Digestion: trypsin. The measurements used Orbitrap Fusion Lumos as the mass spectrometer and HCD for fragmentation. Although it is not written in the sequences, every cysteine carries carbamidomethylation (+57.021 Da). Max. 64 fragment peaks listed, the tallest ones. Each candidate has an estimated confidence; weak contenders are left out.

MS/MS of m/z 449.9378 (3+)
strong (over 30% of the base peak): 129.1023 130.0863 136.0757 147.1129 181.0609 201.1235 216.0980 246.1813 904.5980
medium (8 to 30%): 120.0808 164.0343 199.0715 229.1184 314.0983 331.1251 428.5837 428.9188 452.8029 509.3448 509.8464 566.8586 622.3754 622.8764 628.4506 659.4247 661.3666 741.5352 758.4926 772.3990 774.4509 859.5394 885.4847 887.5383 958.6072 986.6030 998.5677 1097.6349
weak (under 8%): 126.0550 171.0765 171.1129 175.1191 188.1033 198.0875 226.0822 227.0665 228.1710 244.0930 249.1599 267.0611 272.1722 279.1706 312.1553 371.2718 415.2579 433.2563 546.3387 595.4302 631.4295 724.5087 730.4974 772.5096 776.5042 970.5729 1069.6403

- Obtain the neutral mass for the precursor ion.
  1346.792 Da [(m/z − 1.00728) × 3].

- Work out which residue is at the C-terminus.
  K, lysine.

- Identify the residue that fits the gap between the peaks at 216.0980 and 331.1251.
  Observed 115.0271, residue mass 115.0269, matched to aspartate (D).

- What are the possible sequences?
  SQDIYLRLLVK
Match probability: 0.99
Could also be: none in contention

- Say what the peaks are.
  y1-18 at 129.1023; y1-17 at 130.0863; imm. Y at 136.0757; y1 at 147.1129; a2 at 188.1033; b2-18 at 198.0875; b2-17 at 199.0715; internal-DI-28 at 201.1235; b2 at 216.0980; y2-18 at 228.1710; internal-DI at 229.1184; internal-QD at 244.0930; y2 at 246.1813; b3-17 at 314.0983; b3 at 331.1251; y6^2 at 371.2718; internal-YLR at 433.2563; y7^2 at 452.8029; y8^2 at 509.3448; y8^2 isotope at 509.8464; internal-IYLR at 546.3387; y9^2 at 566.8586; y10-17^2 at 622.3754; y10-17^2 isotope at 622.8764; y5 at 628.4506; y6-17 at 724.5087; y6 at 741.5352; y7 at 904.5980

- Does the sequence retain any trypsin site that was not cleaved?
  1 found, after R7.

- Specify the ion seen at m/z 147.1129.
  The peak at m/z 147.1129 is y1: the last residue (K), charge 1+.

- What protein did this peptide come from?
  Large ribosomal subunit protein eL18 (RPL18, Q07020), residues 20 to 30.

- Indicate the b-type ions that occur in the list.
  b2 and b3.